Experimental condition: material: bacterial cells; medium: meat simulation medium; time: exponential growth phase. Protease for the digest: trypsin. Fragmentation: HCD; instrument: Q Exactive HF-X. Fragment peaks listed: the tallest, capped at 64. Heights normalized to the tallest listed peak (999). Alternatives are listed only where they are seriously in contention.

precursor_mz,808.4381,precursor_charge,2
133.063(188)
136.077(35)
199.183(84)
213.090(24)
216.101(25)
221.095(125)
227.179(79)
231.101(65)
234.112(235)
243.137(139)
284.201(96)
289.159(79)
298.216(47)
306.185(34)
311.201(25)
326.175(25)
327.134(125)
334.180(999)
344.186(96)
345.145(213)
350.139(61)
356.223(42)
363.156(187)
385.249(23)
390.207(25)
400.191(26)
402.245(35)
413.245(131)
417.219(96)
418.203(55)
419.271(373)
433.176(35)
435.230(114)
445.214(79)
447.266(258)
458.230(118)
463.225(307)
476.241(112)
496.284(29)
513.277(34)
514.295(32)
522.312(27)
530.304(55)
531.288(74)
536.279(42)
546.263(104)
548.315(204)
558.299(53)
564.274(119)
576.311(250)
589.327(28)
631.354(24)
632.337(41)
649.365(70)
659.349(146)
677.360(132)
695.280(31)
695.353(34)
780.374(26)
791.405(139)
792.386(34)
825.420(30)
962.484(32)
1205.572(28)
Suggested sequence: LIALNEHSTDAYLR
Certainty: 0.90
Mods: none
Chemical formula: C71H114N20O23
Share of listed intensity explained: 8%
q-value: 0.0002
Protein: Holliday junction branch migration complex subunit RuvA (ruvA, A0A2R8A208)
Residues: 182-195
Matched peaks:
136.077	imm Y
199.183	a2
227.179	b2
298.216	b3
522.312	y4
546.263	y9²⁺
695.353	y12²⁺
825.420	y7
962.484	y8
1205.572	y10